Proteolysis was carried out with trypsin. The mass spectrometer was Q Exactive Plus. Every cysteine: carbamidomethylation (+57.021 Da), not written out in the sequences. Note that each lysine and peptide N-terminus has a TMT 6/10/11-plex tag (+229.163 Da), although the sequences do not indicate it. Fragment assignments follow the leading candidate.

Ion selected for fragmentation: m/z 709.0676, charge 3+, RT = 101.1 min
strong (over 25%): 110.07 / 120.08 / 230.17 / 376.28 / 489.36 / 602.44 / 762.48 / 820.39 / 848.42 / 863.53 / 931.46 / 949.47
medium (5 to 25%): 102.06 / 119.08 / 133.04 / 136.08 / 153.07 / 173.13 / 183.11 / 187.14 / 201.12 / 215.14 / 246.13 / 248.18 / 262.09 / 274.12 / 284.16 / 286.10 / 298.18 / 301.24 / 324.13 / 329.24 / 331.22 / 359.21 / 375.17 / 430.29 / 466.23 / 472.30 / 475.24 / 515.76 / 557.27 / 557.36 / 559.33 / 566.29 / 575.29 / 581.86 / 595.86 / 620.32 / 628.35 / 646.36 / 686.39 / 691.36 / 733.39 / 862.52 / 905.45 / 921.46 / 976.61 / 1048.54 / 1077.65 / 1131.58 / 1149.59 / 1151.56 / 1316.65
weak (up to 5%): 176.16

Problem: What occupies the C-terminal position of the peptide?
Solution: Lysine (K)

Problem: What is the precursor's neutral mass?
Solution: Computed: 2124.181 Da. Method: (m/z − 1.00728) × 3.

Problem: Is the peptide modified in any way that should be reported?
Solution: No, none to report.

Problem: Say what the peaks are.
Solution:
376.28  y1
489.36  y2
602.44  y3
762.48  y4
863.53  y5
976.61  y6
1077.65  y7
359.21  b1
472.30  b2
559.33  b3
646.36  b4
733.39  b5
848.42  b6
949.47  b7
1048.54  b8
1149.59  b9
628.35  b4-H2O
931.46  b7-H2O
1131.58  b9-H2O
331.22  a1
173.13  int(LS-CO)
183.11  int(LS-H2O)
187.14  int(TL-CO)
201.12  int(LS)
215.14  int(TL)
246.13  int(CL-CO)
262.09  int(TC)
274.12  int(CL)
375.17  int(LTC)
102.06  imm(E)
133.04  imm(C(cam))
230.17  whole tag

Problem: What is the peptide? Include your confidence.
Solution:
  ELSSSDTVTLTCLIK, 0.99

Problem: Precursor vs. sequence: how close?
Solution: The calculated value is m/z 709.0657, and the resulting error is +2.6 ppm.